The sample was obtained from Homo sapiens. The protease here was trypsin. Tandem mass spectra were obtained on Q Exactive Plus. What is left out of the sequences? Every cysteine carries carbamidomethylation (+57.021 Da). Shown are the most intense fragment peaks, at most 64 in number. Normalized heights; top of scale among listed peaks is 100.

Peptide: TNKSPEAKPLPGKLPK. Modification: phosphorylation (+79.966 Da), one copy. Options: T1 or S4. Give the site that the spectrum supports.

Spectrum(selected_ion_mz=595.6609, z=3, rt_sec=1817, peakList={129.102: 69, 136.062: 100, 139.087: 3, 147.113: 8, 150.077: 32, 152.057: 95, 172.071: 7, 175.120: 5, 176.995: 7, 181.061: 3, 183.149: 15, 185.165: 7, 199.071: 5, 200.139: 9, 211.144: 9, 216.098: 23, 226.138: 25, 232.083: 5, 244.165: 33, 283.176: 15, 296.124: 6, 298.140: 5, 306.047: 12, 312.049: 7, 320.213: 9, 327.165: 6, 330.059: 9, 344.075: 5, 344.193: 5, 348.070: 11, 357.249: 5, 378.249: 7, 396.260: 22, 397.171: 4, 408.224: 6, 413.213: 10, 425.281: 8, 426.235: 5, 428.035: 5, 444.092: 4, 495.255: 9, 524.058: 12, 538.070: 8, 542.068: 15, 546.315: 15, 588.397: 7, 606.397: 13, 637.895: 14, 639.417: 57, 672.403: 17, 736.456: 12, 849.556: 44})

There is a fit between b2 at 216.098 and b3 at 344.193 and S4, and none between b2 at 216.098 and b3 at 344.193 and T1. site: S4 | peptide: TNKS[Phospho]PEAKPLPGKLPK.

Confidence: secure, 99%
Explained peaks:
m/z 129.102: y1-H2O
m/z 639.417: y6
m/z 849.556: y8
m/z 244.165: y2
m/z 216.098: b2
m/z 396.260: internal LPGK
m/z 672.403: y13-H3PO4 2+
m/z 283.176: internal PGK
m/z 637.895: y12 2+
m/z 606.397: internal PLPGKL
m/z 736.456: y14-H3PO4 2+
m/z 413.213: b4-H3PO4
m/z 320.213: y6 2+
m/z 147.113: y1
m/z 425.281: y8 2+
m/z 327.165: b3-NH3
m/z 426.235: internal PEAK
m/z 344.193: b3
m/z 199.071: b2-NH3
m/z 298.140: internal PEA
m/z 357.249: y3